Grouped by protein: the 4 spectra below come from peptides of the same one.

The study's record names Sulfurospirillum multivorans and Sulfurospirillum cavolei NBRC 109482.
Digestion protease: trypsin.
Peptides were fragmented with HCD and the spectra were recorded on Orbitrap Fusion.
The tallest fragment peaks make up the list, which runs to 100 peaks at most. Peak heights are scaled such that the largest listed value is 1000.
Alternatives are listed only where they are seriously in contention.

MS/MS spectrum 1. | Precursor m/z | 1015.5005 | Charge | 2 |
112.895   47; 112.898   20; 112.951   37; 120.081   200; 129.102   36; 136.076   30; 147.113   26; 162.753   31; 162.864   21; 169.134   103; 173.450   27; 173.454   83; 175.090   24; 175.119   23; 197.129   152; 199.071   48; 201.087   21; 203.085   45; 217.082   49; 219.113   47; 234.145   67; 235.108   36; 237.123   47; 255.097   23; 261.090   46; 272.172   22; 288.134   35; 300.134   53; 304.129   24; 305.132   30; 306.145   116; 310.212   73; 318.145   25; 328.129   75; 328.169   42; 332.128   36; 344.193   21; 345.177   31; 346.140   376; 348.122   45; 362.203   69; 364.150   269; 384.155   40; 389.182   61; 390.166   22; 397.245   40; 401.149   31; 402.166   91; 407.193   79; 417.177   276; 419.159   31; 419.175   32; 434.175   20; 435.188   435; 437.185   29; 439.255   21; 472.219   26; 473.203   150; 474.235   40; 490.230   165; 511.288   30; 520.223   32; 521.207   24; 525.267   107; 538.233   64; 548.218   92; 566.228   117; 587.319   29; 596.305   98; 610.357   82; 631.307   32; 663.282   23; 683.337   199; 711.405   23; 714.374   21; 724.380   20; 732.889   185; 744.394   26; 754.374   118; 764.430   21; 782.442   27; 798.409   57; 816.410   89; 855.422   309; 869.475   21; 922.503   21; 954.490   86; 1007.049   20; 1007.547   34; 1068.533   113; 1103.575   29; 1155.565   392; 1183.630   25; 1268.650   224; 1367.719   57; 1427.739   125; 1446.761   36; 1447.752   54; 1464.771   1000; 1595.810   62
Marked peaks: {"147.11": "y_1", "234.15": "y_2", "362.20": "y_3", "525.27": "y_4", "596.31": "y_5", "683.34": "y_6", "754.37": "y_7", "855.42": "y_8", "954.49": "y_9", "1068.53": "y_10", "1155.57": "y_11", "1268.65": "y_12", "1367.72": "y_13", "1464.77": "y_14", "732.89": "y_14(2+)", "1595.81": "y_15", "798.41": "y_15(2+)", "217.08": "b_2", "364.15": "b_3", "435.19": "b_4", "566.23": "b_5", "663.28": "b_6", "129.10": "y_1-H2O", "344.19": "y_3-H2O", "345.18": "y_3-NH3", "1446.76": "y_14-H2O", "1447.75": "y_14-NH3", "724.38": "y_14-NH3(2+)", "199.07": "b_2-H2O", "346.14": "b_3-H2O", "417.18": "b_4-H2O", "548.22": "b_5-H2O", "407.19": "a_4", "538.23": "a_5", "169.13": "int. PV-CO", "175.09": "int. AM-CO", "197.13": "int. PV", "203.09": "int. AM", "219.11": "int. FA", "235.11": "int. SF", "288.13": "int. SFA-H2O", "306.15": "int. SFA", "310.21": "int. PVI", "328.17": "int. MPV", "397.25": "int. PVIS", "437.19": "int. SFAM", "511.29": "int. PVISN", "610.36": "int. PVISNV", "120.08": "Imm-F", "136.08": "Imm-Y"}
Peptide: ESFAMPVISNVTASAYQSK (confidence 0.99)

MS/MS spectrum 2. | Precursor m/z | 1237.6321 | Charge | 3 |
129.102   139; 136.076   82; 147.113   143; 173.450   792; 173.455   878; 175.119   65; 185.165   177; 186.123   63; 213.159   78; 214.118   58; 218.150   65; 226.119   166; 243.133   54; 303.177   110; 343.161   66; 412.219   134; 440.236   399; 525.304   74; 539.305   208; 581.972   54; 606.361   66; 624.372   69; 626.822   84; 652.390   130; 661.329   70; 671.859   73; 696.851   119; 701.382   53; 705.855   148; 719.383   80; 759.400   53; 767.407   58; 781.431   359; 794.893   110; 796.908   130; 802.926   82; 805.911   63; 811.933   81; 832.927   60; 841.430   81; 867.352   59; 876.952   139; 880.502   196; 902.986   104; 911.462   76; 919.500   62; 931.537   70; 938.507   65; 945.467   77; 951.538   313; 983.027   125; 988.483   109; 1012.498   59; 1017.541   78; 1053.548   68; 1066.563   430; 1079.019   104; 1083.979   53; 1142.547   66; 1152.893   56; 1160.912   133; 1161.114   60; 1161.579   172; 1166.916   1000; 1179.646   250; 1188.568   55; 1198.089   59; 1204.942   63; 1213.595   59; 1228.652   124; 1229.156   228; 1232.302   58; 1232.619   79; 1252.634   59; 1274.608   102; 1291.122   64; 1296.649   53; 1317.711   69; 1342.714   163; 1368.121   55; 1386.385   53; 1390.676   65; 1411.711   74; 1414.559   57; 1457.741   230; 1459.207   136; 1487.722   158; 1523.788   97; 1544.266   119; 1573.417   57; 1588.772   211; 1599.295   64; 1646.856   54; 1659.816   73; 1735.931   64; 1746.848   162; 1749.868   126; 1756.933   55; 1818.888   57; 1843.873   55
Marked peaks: {"175.12": "y_1", "303.18": "y_2", "440.24": "y_3", "539.31": "y_4", "652.39": "y_5", "781.43": "y_6", "880.50": "y_7", "951.54": "y_8", "1066.56": "y_9", "1179.65": "y_10", "1342.71": "y_11", "671.86": "y_11(2+)", "1457.74": "y_12", "1588.77": "y_13", "794.89": "y_13(2+)", "1659.82": "y_14", "1746.85": "y_15", "988.48": "y_18(2+)", "1390.68": "y_26(2+)", "1459.21": "y_27(2+)", "1487.72": "y_28(2+)", "1544.27": "y_29(2+)", "1749.87": "y_33(2+)", "1166.92": "y_33(3+)", "213.16": "b_2", "525.30": "b_5", "624.37": "b_6", "931.54": "b_9", "1317.71": "b_13", "811.93": "b_16(2+)", "1735.93": "b_17", "983.03": "b_20(2+)", "606.36": "b_6-H2O", "767.41": "b_15-H2O(2+)", "802.93": "b_16-H2O(2+)", "902.99": "b_18-H2O(2+)", "938.51": "b_19-H2O(2+)", "1017.54": "b_21-H2O(2+)", "1053.55": "b_22-NH3(2+)", "185.17": "a_2", "226.12": "int. PQ", "243.13": "int. EL", "412.22": "int. PQSV", "136.08": "Imm-Y"}
Peptide: VIPQSVLGHSLGEFSALSAASAMDYLDAVELVHQR (confidence 0.99)

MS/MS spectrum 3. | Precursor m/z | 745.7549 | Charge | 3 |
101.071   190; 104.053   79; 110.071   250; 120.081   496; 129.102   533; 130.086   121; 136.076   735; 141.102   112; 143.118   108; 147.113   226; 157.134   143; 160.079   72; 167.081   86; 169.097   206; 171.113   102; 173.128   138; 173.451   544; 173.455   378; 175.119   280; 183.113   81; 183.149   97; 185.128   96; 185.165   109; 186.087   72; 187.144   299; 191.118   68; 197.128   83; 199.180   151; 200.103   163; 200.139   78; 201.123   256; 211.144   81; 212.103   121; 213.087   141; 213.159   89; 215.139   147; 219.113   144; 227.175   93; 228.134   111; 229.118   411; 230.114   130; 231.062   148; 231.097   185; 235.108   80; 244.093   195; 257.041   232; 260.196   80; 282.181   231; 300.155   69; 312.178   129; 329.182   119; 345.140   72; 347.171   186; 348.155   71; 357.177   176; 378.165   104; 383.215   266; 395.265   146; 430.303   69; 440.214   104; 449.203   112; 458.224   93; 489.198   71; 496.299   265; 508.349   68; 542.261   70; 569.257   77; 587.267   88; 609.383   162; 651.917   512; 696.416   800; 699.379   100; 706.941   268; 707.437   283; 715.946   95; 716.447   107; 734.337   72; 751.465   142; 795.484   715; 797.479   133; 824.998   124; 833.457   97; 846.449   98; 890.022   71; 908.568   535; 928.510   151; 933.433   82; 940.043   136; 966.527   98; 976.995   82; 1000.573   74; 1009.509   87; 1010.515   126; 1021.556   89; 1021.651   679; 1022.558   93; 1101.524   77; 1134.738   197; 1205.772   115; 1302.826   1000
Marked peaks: {"175.12": "y_1", "312.18": "y_2", "383.22": "y_3", "496.30": "y_4", "609.38": "y_5", "696.42": "y_6", "795.48": "y_7", "908.57": "y_8", "1021.65": "y_9", "1134.74": "y_10", "1205.77": "y_11", "1302.83": "y_12", "651.92": "y_12(2+)", "715.95": "y_13(2+)", "751.47": "y_14(2+)", "825.00": "y_15(2+)", "940.04": "y_17(2+)", "229.12": "b_2", "357.18": "b_3", "458.22": "b_4", "587.27": "b_5", "734.34": "b_6", "933.43": "b_8", "1101.52": "b_10", "706.94": "y_13-H2O(2+)", "707.44": "y_13-NH3(2+)", "440.21": "b_4-H2O", "569.26": "b_5-H2O", "1022.56": "b_19-NH3(2+)", "201.12": "a_2", "329.18": "a_3", "141.10": "int. PA-CO", "157.13": "int. AI-CO", "169.10": "int. PA", "185.13": "int. AI", "185.17": "int. LV-CO", "191.12": "int. FA-CO", "199.18": "int. IL-CO", "200.10": "int. AQ", "212.10": "int. QT-H2O", "213.09": "int. TE-H2O", "213.16": "int. LV", "219.11": "int. FA", "227.18": "int. IL", "230.11": "int. QT", "231.10": "int. TE", "244.09": "int. DQ", "282.18": "int. PAI", "345.14": "int. DQT", "347.17": "int. FAQ", "348.16": "int. EFA", "378.17": "int. TEF", "395.27": "int. PAIL", "449.20": "int. TEFA", "508.35": "int. PAILL", "101.07": "Imm-Q", "110.07": "Imm-H", "120.08": "Imm-F", "716.45": "y_13(2+) iso1"}
Peptide: LDQTEFAQPAILLVSLIAHR (confidence 0.99)

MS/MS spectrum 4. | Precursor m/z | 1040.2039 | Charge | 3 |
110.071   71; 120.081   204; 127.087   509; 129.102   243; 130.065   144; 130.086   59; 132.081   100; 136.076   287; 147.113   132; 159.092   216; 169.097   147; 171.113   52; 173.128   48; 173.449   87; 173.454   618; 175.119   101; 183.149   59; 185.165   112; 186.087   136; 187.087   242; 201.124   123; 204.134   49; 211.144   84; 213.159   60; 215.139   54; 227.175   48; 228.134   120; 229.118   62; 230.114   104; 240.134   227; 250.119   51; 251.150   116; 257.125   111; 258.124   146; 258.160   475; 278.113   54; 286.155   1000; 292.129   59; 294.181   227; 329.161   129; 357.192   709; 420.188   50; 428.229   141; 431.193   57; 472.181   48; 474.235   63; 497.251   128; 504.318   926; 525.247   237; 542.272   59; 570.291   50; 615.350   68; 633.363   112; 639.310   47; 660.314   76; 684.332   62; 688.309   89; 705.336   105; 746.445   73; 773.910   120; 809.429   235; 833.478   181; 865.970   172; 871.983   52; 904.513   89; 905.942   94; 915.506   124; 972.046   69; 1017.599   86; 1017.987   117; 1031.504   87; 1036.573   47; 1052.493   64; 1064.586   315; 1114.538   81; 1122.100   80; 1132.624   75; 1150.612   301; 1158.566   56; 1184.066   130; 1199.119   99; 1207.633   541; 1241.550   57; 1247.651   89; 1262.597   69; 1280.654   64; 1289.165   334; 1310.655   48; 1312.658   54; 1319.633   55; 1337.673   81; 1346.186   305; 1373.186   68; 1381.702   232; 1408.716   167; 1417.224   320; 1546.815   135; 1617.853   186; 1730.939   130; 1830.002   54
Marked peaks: {"147.11": "y_1", "294.18": "y_2", "204.13": "y_3(2+)", "504.32": "y_4", "633.36": "y_5", "746.45": "y_6", "833.48": "y_7", "904.51": "y_8", "1017.60": "y_9", "1132.62": "y_10", "1247.65": "y_11", "1546.82": "y_14", "773.91": "y_14(2+)", "1617.85": "y_15", "809.43": "y_15(2+)", "1730.94": "y_16", "865.97": "y_16(2+)", "1830.00": "y_17", "915.51": "y_17(2+)", "972.05": "y_18(2+)", "1064.59": "y_20(2+)", "1122.10": "y_21(2+)", "1150.61": "y_22(2+)", "1207.63": "y_23(2+)", "1289.17": "y_24(2+)", "1346.19": "y_25(2+)", "1381.70": "y_26(2+)", "1417.22": "y_27(2+)", "286.16": "b_2", "357.19": "b_3", "428.23": "b_4", "542.27": "b_5", "705.34": "b_6", "129.10": "y_1-H2O", "130.09": "y_1-NH3", "615.35": "y_5-H2O", "1199.12": "y_23-NH3(2+)", "1280.65": "y_24-NH3(2+)", "1337.67": "y_25-NH3(2+)", "1373.19": "y_26-NH3(2+)", "1408.72": "y_27-NH3(2+)", "525.25": "b_5-NH3", "688.31": "b_6-NH3", "258.16": "a_2", "173.13": "int. SL-CO", "183.15": "int. PL-CO", "185.17": "int. IV-CO", "186.09": "int. AN", "201.12": "int. SL", "211.14": "int. PL", "213.16": "int. IV", "229.12": "int. DL", "250.12": "int. NY-CO", "257.13": "int. AAN", "258.12": "int. WA", "278.11": "int. NY", "329.16": "int. WAA", "420.19": "int. AANY", "120.08": "Imm-F", "136.08": "Imm-Y", "159.09": "Imm-W"}
Peptide: VWAANYNGDGQIVIAGNKDDLASLEPLFK (confidence 0.99)

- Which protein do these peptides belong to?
  Malonyl CoA-acyl carrier protein transacylase (fabD, A0AA86AM15, Sulfurospirillum multivorans).

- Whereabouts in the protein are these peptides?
  LDQTEFAQPAILLVSLIAHR (55-74), VIPQSVLGHSLGEFSALSAASAMDYLDAVELVHQR (82-116), VWAANYNGDGQIVIAGNKDDLASLEPLFK (156-184), ESFAMPVISNVTASAYQSK (222-240).

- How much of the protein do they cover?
  Sequence coverage: 103/307 residues, 34%.